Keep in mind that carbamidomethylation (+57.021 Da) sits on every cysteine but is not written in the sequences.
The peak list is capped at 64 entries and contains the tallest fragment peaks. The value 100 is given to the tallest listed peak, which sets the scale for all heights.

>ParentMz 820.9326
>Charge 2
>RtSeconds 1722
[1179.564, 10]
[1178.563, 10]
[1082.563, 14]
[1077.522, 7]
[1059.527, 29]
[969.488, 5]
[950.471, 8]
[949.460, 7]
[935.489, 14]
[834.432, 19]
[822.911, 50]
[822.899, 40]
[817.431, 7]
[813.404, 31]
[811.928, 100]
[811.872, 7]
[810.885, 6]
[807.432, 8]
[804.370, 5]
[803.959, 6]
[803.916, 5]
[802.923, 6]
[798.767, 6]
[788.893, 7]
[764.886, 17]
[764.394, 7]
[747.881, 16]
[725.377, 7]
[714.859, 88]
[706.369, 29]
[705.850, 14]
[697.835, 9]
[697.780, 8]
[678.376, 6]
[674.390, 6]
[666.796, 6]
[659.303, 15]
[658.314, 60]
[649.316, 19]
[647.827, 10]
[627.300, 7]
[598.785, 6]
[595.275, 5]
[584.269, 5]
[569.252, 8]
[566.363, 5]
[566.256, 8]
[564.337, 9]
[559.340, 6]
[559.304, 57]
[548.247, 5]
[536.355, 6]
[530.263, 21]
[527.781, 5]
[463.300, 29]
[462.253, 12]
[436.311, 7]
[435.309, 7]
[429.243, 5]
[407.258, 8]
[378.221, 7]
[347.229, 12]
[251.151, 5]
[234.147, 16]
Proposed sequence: IVLHTQDQFPDISK [firm]
Calculated mass: 1639.8570 Da
Precursor error: -3.9 ppm
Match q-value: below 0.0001
Precursor neutral mass: 1639.851 Da
Fragment assignments: {"234.147": "y2 +SK", "347.229": "y3 +I", "462.253": "y4 +D", "559.304": "y5 +P", "706.369": "y6 +F", "834.432": "y7 +Q", "949.460": "y8 +D", "1077.522": "y9 +Q", "1178.563": "y10 +T", "658.314": "y11²⁺ +H", "714.859": "y12²⁺ +L", "764.394": "y13²⁺ +V", "463.300": "b4", "807.432": "b7 +TQD", "935.489": "b8 +Q", "1082.563": "b9 +F", "647.827": "b11²⁺ +PD", "747.881": "b13²⁺ +IS", "1059.527": "y9-H2O", "530.263": "y9-H2O²⁺", "649.316": "y11-H2O²⁺", "705.850": "y12-H2O²⁺", "674.390": "b6-H2O", "435.309": "a4", "811.928": "precursor-H2O²⁺", "251.151": "LH internal", "950.471": "y8+i", "1179.564": "y10+i"}

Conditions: The sample comes from Flavobacterium sp. F52. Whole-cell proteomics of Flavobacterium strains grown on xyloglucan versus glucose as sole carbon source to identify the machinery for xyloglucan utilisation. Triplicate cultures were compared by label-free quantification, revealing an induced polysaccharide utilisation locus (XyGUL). Experimental condition: material: whole cells; medium: minimal A medium with glucose. Cleavage enzyme: trypsin. The data come from Orbitrap Fusion.